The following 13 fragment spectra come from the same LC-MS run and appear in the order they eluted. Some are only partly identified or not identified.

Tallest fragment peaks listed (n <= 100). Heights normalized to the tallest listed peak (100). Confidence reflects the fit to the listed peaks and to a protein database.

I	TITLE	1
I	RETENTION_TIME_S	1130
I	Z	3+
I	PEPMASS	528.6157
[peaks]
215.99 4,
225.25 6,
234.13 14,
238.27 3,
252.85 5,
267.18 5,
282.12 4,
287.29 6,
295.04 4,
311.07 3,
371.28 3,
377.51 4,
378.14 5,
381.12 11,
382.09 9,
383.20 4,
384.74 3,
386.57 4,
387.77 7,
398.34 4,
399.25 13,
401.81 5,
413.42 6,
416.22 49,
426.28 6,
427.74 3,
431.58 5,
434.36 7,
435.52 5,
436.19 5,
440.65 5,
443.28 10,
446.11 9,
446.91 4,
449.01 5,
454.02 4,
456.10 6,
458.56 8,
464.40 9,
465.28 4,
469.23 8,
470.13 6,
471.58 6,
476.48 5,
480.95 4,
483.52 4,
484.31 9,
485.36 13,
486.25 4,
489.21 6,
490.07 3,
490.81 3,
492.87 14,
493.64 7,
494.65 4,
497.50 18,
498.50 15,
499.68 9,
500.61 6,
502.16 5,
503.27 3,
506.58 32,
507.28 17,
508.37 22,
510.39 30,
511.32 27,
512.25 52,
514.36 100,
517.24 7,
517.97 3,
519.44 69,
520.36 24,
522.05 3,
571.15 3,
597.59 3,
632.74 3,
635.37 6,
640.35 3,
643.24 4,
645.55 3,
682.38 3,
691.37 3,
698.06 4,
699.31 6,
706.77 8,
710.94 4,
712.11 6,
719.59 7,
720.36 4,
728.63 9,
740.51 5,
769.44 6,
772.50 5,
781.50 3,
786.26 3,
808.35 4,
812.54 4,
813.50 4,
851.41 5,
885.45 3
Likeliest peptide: K(+43.01)KGNVEIHTNAMAK 30% or (+43.01)-KKGNVEIHTNAMAK 5% or something unlisted 65%
Marked peaks under the best match:
y8 2+ or a4: 443.28
y6: 635.37
b6: 699.31
b7: 812.54
y8: 885.45

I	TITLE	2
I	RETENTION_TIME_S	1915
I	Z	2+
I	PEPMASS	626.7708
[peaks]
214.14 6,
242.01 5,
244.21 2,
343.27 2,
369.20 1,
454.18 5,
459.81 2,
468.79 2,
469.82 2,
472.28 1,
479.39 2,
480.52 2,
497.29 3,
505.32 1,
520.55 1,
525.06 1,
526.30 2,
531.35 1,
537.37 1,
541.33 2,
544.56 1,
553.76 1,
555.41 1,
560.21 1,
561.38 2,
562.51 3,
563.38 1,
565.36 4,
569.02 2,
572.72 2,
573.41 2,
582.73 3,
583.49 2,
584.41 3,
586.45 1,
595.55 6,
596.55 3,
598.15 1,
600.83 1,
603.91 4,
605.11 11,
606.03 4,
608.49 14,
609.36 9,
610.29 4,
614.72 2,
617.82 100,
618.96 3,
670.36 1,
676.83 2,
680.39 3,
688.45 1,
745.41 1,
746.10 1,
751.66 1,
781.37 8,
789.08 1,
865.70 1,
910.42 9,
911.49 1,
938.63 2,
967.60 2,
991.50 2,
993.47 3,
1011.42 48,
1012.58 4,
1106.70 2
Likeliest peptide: (+57.02)-ALTETDGDMDK 80% or something unlisted 20%
Marked peaks:
a2: 214.14
y2-H2O: 244.21
b4-H2O: 454.18
y9-H2O 2+: 497.29
y5: 565.36
b5: 573.41
precursor-H2O 2+: 617.82
y6: 680.39
y7: 781.37
y8: 910.42
y8 iso1: 911.49
y9-H2O: 993.47
y9: 1011.42
y9 iso1: 1012.58

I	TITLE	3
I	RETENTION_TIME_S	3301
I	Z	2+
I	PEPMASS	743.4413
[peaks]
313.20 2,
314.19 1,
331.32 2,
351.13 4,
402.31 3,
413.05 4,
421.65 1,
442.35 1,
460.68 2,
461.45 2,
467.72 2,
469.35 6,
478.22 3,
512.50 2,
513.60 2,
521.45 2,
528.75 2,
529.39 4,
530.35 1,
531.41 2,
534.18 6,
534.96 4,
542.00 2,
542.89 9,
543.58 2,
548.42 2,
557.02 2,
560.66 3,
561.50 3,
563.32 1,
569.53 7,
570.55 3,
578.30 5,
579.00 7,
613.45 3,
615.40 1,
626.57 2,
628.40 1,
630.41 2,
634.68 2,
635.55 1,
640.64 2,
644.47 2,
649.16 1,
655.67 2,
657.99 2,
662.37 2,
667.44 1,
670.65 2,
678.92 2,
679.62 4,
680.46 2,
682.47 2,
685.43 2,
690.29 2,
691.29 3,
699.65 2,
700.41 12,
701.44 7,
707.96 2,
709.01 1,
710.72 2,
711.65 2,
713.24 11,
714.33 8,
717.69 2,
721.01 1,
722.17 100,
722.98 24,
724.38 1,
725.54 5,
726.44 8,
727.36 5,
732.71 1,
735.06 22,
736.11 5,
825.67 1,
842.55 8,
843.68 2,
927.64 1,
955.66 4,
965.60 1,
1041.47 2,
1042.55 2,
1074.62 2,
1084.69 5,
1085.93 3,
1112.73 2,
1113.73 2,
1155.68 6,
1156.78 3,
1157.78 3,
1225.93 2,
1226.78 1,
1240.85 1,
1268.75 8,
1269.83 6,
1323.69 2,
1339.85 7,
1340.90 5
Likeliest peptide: (+43.01)-RVKSNLTLEAIAK 65% or RVK(+43.01)SNLTLEAIAK 15% or something unlisted 20%
Marked peaks under the best match:
y4: 402.31
b9 2+: 542.89
y6: 644.47
b7: 842.55
b7 iso1: 843.68
b8: 955.66
b9: 1084.69
b10: 1155.68
b10 iso1: 1156.78
b11: 1268.75
b12: 1339.85
b12 iso1: 1340.90

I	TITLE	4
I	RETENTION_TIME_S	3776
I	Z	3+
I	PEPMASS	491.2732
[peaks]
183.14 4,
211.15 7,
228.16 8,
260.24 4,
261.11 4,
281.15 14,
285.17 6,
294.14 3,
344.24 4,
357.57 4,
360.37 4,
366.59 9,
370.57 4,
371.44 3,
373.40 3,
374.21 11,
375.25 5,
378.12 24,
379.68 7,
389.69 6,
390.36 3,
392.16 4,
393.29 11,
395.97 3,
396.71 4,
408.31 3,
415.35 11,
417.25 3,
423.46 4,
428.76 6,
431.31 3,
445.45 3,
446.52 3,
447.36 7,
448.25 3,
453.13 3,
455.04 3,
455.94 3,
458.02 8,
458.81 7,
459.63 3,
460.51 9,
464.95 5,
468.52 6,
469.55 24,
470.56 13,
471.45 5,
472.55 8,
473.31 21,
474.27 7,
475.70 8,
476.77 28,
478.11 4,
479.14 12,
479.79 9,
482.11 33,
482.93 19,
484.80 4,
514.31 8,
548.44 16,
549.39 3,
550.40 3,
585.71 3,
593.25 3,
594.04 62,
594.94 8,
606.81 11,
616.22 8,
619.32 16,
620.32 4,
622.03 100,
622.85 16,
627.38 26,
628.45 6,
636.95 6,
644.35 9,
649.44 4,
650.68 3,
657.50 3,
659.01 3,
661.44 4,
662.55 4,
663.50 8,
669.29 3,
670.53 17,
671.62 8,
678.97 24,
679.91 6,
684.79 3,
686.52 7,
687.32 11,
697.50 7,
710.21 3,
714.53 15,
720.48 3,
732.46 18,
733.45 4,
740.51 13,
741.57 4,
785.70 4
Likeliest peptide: unknown

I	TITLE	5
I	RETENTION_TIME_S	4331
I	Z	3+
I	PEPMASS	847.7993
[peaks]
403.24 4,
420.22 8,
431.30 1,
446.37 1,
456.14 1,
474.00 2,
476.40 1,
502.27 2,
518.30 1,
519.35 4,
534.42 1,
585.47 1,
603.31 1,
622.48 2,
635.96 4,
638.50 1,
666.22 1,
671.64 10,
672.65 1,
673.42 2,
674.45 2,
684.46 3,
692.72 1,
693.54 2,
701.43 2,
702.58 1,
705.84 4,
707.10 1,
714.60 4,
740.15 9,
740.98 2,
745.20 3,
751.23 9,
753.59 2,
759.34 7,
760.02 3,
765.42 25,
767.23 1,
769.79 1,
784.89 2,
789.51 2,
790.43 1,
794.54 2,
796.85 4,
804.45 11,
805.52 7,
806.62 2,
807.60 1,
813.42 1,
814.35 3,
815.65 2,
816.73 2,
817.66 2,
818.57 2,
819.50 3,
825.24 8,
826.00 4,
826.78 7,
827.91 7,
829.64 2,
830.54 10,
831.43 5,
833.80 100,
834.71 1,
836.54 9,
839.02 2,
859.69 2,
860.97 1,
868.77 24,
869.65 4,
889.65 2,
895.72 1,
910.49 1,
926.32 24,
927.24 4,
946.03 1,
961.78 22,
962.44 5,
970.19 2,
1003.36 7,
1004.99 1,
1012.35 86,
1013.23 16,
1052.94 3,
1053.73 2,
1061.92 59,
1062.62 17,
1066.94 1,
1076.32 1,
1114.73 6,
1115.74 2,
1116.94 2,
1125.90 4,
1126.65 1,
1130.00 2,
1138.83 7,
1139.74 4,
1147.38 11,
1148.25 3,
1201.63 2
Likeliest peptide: TFK(+43.01)VTADSGIHARPATVLVQTASK 50% or (+43.01)-TFKVTADSGIHARPATVLVQTASK 35% or something unlisted 15%
Marked peaks under the best match:
b3-NH3: 403.24
b3: 420.22
b4: 519.35
y13 2+: 671.64
b6-H2O: 673.42
b13 2+: 714.60
y14 2+: 740.15
y22 3+: 765.42
y16 2+: 825.24
y17 2+: 868.77
y18 2+: 926.32
y19 2+: 961.78
y20 2+: 1012.35
y21 2+: 1061.92
y11: 1114.73
y11 iso1: 1115.74
y22 2+: 1147.38

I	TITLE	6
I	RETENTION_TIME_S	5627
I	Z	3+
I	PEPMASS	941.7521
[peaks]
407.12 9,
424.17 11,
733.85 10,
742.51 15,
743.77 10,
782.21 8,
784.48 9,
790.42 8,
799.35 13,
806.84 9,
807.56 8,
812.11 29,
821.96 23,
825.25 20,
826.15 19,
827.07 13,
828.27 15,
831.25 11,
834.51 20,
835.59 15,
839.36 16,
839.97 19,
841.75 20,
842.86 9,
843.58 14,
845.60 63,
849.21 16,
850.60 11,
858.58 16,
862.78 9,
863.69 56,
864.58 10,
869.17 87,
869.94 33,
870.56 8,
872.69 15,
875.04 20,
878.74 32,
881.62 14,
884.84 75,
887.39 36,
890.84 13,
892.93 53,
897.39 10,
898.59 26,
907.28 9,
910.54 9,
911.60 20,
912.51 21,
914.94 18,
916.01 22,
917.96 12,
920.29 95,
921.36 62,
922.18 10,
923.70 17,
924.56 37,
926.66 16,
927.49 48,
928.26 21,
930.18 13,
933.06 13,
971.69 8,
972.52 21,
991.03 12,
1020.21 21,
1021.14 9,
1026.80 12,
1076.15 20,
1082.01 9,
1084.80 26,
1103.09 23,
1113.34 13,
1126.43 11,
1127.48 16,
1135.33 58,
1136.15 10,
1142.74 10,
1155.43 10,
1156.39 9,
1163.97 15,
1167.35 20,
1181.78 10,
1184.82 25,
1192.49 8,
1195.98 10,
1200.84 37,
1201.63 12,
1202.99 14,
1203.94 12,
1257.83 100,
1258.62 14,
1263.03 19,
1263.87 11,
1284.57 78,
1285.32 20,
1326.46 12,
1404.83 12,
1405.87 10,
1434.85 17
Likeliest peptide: (+43.01)-EHNMTEEEVNARLAAIETEDHAAAE 80% or something unlisted 20%
Marked peaks:
b3-NH3: 407.12
b3: 424.17
b12 2+ or y7: 742.51
y15 2+: 784.48
b14 2+: 834.51
y16 2+: 841.75
b22 3+: 845.60
b23 3+: 869.17
y24 3+: 884.84
b24 3+: 892.93
b16 2+: 926.66
y9: 972.52
b17 2+: 991.03
y19 2+: 1020.21
y20 2+: 1084.80
y21 2+: 1135.33
y22 2+: 1200.84
y23 2+: 1257.83

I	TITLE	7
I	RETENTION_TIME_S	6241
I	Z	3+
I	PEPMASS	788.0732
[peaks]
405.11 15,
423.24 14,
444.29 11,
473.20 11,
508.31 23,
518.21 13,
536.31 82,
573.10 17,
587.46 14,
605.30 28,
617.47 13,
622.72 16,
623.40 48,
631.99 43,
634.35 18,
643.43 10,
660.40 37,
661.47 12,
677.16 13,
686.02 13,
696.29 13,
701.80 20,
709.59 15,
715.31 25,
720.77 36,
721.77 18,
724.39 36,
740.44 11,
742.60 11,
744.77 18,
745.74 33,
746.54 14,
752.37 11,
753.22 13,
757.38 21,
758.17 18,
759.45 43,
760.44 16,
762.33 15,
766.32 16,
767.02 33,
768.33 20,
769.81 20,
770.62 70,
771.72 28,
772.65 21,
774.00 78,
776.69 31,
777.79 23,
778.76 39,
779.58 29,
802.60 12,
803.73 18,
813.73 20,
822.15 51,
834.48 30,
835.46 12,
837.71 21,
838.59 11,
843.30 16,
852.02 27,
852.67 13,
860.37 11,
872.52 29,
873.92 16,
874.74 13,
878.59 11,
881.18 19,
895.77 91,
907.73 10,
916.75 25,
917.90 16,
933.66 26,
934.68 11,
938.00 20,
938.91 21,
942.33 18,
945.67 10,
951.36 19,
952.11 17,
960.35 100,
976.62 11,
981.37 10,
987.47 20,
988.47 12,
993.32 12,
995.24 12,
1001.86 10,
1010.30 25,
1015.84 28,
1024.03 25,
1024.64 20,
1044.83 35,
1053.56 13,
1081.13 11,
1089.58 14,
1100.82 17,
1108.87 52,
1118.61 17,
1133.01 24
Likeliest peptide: DSLQEFSNANRLDLVDK(+43.01)VQK 85% or something unlisted 15%
Precursor mass error: +2.2 ppm
Marked peaks:
b4: 444.29
b11 2+: 631.99
y5: 660.40
y5 iso1: 661.47
y11 2+: 686.02
b13 2+: 745.74
y6: 759.45
y6 iso1: 760.44
y13 2+: 778.76
b14 2+: 802.60
y14 2+: 822.15
b15 2+: 852.02
y7: 872.52
y15 2+: 895.77
y16 2+: 960.35
y8: 987.47
y8 iso1: 988.47
b17 2+: 995.24
y17 2+: 1024.03
b18 2+: 1044.83
b19 2+: 1108.87

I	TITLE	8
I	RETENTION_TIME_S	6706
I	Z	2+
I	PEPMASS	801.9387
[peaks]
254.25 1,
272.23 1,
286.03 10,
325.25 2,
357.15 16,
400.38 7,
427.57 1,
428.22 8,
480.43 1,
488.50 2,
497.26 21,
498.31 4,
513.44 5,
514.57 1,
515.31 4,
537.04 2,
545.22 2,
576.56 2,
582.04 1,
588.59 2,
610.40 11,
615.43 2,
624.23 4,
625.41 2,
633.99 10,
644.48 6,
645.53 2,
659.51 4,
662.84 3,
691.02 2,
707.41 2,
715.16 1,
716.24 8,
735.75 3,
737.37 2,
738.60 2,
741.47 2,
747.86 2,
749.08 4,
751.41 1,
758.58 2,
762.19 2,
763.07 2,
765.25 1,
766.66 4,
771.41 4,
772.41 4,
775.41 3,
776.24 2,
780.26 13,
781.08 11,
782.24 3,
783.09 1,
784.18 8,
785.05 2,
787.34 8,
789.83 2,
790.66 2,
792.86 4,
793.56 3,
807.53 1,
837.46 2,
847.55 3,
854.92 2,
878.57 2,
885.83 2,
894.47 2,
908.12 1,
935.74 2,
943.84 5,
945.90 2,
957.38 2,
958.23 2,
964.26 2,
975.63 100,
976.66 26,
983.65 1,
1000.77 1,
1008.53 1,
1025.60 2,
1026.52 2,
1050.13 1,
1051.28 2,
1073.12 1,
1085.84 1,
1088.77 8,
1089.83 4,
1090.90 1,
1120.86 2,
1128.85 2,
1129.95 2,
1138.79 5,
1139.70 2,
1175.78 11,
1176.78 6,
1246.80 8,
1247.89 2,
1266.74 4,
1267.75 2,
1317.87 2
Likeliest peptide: (+43.01)-ELAASLPAYMIPRK 90%
Precursor mass error: +1.8 ppm
Marked peaks:
b2: 286.03
b3: 357.15
b4: 428.22
y8 2+: 488.50
b5-H2O: 497.26
y4: 513.44
y4 iso1: 514.57
b5: 515.31
b6-H2O: 610.40
y5: 644.48
y5 iso1: 645.53
y12 2+: 659.51
b7-H2O: 707.41
y13 2+: 716.24
y8: 975.63
y8 iso1: 976.66
y9: 1088.77
y9 iso1: 1089.83
y10: 1175.78
y10 iso1: 1176.78
y11: 1246.80
y11 iso1: 1247.89
y12: 1317.87

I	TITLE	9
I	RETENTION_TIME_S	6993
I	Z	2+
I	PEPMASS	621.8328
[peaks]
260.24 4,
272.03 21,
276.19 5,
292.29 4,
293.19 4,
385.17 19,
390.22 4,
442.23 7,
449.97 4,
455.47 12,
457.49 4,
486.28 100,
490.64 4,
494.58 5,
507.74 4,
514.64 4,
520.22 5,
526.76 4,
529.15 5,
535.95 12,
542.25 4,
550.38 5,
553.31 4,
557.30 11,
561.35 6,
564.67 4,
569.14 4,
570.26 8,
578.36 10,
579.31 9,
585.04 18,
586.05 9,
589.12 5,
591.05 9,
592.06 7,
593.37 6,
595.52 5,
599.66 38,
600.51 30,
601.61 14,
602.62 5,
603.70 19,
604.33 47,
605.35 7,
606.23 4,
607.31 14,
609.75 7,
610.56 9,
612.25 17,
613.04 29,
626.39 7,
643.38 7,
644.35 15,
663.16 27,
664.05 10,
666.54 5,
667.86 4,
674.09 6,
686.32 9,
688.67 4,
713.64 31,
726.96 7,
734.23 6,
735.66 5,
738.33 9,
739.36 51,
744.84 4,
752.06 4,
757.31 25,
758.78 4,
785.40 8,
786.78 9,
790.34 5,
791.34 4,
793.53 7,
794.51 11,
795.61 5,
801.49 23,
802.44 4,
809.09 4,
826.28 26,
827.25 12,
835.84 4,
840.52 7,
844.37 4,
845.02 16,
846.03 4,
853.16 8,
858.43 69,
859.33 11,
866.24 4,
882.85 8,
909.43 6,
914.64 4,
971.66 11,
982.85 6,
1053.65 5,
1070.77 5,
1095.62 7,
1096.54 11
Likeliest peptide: (+43.01)-EVLGDSLPELK 90%
Precursor mass error: +0.6 ppm
Marked peaks:
y2: 260.24
b2: 272.03
b3: 385.17
b4: 442.23
y4: 486.28
y10 2+: 535.95
b5: 557.30
precursor-H2O 2+: 613.04
b6: 644.35
y6: 686.32
b7-H2O: 739.36
b7: 757.31
y7: 801.49
y7 iso1: 802.44
y8-H2O: 840.52
y8: 858.43
y8 iso1: 859.33
y9: 971.66
b10: 1096.54

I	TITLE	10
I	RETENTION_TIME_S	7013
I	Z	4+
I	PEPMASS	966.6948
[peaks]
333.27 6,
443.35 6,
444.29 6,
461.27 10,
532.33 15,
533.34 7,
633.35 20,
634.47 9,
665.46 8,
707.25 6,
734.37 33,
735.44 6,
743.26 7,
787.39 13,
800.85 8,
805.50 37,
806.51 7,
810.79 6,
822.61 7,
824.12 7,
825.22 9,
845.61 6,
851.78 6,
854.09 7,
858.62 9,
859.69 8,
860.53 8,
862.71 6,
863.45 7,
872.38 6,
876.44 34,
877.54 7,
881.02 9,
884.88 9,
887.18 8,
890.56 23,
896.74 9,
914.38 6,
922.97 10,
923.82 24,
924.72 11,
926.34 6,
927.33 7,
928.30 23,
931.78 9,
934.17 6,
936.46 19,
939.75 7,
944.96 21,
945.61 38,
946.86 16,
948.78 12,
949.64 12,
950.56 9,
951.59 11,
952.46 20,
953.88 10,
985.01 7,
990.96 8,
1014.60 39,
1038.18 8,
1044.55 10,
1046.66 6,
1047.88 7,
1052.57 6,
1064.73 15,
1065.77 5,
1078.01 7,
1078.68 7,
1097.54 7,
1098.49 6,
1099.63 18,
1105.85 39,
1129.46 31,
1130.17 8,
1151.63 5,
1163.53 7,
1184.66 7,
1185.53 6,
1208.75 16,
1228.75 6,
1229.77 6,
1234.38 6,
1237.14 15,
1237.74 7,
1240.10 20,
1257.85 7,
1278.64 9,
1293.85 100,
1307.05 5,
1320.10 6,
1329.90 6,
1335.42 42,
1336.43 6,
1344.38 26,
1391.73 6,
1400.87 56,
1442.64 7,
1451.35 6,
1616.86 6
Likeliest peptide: (+43.01)-IGETHEGASQMDWMEQEQERGITITSAATTAQWK 60% or something unlisted 40%
Marked peaks:
y2: 333.27
y3-H2O: 443.35
y3: 461.27
y4: 532.33
y4 iso1: 533.34
y5: 633.35
y5 iso1: 634.47
y6: 734.37
y6 iso1: 735.44
y7-H2O: 787.39
y7: 805.50
y7 iso1: 806.51
b21 3+: 825.22
y8: 876.44
y8 iso1: 877.54
b23 3+: 896.74
y17-NH3 2+ or y17-H2O 2+: 922.97
y17 2+: 931.78
b28 3+: 1044.55
y10: 1064.73
y10 iso1: 1065.77
b11: 1184.66
b11 iso1: 1185.53
b20 2+: 1208.75
b21 2+: 1237.14
b33 3+: 1240.10
y12: 1278.64
b22 2+: 1293.85
b23 2+: 1344.38
y13: 1391.73
b24 2+: 1400.87
b25 2+: 1451.35

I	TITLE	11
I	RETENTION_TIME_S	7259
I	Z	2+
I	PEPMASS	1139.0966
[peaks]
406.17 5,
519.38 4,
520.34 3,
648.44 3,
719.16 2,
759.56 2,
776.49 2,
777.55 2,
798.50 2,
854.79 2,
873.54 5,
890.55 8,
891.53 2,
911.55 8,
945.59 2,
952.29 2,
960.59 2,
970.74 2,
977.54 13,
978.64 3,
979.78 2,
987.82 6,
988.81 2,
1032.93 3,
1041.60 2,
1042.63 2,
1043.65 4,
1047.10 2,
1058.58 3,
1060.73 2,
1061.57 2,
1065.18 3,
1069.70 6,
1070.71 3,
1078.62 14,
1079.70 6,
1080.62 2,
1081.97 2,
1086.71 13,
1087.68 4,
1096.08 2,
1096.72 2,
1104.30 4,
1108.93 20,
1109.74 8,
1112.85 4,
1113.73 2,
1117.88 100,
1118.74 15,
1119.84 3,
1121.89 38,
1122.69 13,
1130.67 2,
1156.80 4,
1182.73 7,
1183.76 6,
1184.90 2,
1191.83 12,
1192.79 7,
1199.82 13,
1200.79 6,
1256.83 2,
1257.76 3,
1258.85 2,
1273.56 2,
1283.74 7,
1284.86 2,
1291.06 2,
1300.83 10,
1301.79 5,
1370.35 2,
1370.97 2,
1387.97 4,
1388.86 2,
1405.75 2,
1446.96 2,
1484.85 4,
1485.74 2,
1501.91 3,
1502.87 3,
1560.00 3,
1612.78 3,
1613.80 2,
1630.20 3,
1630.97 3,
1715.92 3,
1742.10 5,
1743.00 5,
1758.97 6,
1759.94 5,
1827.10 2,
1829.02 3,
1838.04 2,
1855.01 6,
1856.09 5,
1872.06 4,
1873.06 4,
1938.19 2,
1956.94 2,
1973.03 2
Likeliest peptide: (+43.01)-AVIERFNNVLTSNGAEITGTK 85% or something unlisted 15%
Precursor mass error: +1.1 ppm
Marked peaks:
y5: 519.38
y6: 648.44
b6: 759.56
y8: 776.49
y9: 890.55
y9 iso1: 891.53
y17 2+: 911.55
y10: 977.54
y10 iso1: 978.64
y11-H2O: 1060.73
y11-NH3: 1061.57
b9-NH3: 1069.70
b9-NH3 iso1: 1070.71
y11: 1078.62
y11 iso1: 1079.70
b9: 1086.71
b9 iso1: 1087.68
b10-NH3: 1182.73
b10-NH3 iso1: 1183.76
y12: 1191.83
y12 iso1: 1192.79
b10: 1199.82
b10 iso1: 1200.79
b11-NH3: 1283.74
b11-NH3 iso1: 1284.86
b11: 1300.83
b11 iso1: 1301.79
b12: 1387.97
b12 iso1: 1388.86
b13-NH3: 1484.85
b13-NH3 iso1: 1485.74
b16-NH3: 1742.10
b16-NH3 iso1: 1743.00
b16: 1758.97
b16 iso1: 1759.94
b17-NH3: 1855.01
b17-NH3 iso1: 1856.09
b17: 1872.06
b17 iso1: 1873.06
b18: 1973.03

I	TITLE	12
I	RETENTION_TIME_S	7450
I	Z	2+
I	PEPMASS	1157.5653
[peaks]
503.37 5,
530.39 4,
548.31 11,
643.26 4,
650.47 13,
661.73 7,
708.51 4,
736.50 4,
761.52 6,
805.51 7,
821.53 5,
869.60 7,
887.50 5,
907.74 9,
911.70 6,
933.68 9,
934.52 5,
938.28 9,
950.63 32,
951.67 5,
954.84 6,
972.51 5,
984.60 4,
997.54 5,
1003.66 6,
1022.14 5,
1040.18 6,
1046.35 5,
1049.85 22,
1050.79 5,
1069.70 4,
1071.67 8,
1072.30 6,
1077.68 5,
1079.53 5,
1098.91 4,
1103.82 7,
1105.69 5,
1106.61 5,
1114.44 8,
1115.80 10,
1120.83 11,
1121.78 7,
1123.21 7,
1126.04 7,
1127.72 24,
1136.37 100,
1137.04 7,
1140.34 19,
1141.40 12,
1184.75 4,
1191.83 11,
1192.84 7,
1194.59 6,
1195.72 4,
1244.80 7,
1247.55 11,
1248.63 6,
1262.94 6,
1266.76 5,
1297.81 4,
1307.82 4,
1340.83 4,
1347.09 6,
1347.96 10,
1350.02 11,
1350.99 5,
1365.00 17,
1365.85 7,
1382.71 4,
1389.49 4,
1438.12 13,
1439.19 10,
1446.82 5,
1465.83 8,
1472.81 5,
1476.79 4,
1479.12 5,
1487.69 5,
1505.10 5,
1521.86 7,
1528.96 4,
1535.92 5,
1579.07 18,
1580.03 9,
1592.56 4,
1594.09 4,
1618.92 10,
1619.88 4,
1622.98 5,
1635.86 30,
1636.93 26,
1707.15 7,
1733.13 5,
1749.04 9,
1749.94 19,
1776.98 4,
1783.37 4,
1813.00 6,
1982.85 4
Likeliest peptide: DTYSVIGGGDSAAAVEK(+43.01)FGLADK 90%
Precursor mass error: +1.5 ppm
Marked peaks:
y5: 503.37
b5-H2O: 548.31
y6: 650.47
a7: 708.51
b7: 736.50
y7: 821.53
y8-NH3: 933.68
y8-NH3 iso1: 934.52
y8: 950.63
y8 iso1: 951.67
y9 or y21 2+: 1049.85
y10-NH3: 1103.82
b12-H2O: 1105.69
y10: 1120.83
y10 iso1: 1121.78
y11: 1191.83
y11 iso1: 1192.84
b13: 1194.59
b13 iso1: 1195.72
y12-H2O: 1244.80
b14-H2O: 1247.55
b14-H2O iso1: 1248.63
y12: 1262.94
y13: 1350.02
y13 iso1: 1350.99
b15: 1365.00
b15 iso1: 1365.85
y14-H2O: 1446.82
a16: 1465.83
y15: 1521.86
y16: 1579.07
y16 iso1: 1580.03
y17-NH3: 1618.92
y17-NH3 iso1: 1619.88
y17: 1635.86
y17 iso1: 1636.93
y18: 1749.04

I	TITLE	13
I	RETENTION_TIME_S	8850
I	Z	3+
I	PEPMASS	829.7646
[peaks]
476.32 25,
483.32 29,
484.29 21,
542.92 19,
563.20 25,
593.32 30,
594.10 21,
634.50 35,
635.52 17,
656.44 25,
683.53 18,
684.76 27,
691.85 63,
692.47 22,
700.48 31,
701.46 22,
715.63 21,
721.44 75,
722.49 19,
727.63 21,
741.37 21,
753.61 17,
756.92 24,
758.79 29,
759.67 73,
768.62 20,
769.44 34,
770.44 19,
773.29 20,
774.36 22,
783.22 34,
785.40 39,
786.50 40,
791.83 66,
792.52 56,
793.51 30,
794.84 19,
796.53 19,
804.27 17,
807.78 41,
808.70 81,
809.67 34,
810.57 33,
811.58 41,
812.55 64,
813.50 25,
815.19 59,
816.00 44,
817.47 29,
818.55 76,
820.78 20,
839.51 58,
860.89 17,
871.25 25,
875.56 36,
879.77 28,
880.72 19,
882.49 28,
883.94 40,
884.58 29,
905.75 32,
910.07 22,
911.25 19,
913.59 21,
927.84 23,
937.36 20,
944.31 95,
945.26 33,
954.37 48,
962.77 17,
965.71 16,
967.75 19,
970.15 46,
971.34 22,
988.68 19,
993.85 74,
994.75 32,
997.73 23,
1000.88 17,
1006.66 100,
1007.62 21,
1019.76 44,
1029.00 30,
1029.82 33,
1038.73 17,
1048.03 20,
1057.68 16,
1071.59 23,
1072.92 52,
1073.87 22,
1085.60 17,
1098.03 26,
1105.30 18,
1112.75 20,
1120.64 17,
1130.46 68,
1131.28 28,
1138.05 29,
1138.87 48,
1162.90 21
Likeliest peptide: (+43.01)-HIYAQIIDDVNGVTLASASTLDK 65% or something unlisted 35%
Marked peaks:
y4: 476.32
y5: 563.20
y6: 634.50
y6 iso1: 635.52
b5: 656.44
b12 2+: 691.85
y7: 721.44
y7 iso1: 722.49
b6: 769.44
b6 iso1: 770.44
y8: 792.52
y8 iso1: 793.51
b7: 882.49
b16 2+: 883.94
y9: 905.75
b17 2+: 927.84
b8 or b19-H2O 2+: 997.73
y10: 1006.66
y10 iso1: 1007.62
b9: 1112.75

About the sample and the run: Taxonomy: Bacillus subtilis subsp. subtilis str. 168. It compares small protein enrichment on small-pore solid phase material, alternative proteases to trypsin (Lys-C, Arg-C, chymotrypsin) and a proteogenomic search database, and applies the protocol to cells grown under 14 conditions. Conditions of this sample: strain: 168 trp+; material: cells; extract: Lys-C digest; method: LTQ Orbitrap Elite, CID. Proteolytic enzyme: trypsin. Fragmentation technique: CID. Low-resolution MS/MS; allow 0.5 m/z on fragment masses.